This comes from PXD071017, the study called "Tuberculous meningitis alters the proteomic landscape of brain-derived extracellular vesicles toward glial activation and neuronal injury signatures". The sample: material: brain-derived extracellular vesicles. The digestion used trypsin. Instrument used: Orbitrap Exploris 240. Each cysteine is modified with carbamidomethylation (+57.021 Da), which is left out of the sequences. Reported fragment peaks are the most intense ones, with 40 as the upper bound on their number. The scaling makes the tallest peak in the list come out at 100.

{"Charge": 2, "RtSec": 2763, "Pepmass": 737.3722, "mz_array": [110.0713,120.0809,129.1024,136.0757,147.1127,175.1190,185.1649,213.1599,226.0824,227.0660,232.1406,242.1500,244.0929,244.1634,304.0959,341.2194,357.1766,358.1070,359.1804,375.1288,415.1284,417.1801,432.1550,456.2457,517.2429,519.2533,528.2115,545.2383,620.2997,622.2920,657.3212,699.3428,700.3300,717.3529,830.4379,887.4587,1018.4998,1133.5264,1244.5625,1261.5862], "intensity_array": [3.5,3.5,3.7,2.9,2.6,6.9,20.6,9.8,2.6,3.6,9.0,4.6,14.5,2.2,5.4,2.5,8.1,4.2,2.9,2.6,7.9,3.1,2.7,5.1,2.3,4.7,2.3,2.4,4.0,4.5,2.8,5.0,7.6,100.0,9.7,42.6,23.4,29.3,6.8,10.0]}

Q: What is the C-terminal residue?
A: R (arginine).

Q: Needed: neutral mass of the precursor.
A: 1472.730 Da, obtained as 2 × (m/z − 1.00728).

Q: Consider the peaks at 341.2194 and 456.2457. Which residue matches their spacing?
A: The gap is 115.0263, which matches aspartate (D), residue mass 115.0269.

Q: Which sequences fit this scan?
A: VLQDMGLPTGTEGR
Posterior probability: 0.99
Runners-up: n/a

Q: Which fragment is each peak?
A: [(175.1190, "y1"), (185.1649, "a2"), (213.1599, "b2"), (232.1406, "y2"), (242.1500, "internal LQ"), (244.0929, "internal QD"), (304.0959, "internal DMG"), (341.2194, "b3"), (357.1766, "internal LQD"), (359.1804, "y7^2+"), (417.1801, "internal DMGL"), (432.1550, "internal QDMG"), (456.2457, "b4"), (519.2533, "y5"), (620.2997, "y6"), (622.2920, "y12-H2O^2+"), (699.3428, "y7-H2O"), (700.3300, "y7-NH3"), (717.3529, "y7"), (830.4379, "y8"), (887.4587, "y9"), (1018.4998, "y10"), (1133.5264, "y11"), (1244.5625, "y12-NH3"), (1261.5862, "y12")]

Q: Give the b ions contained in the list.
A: b2, b3 and b4.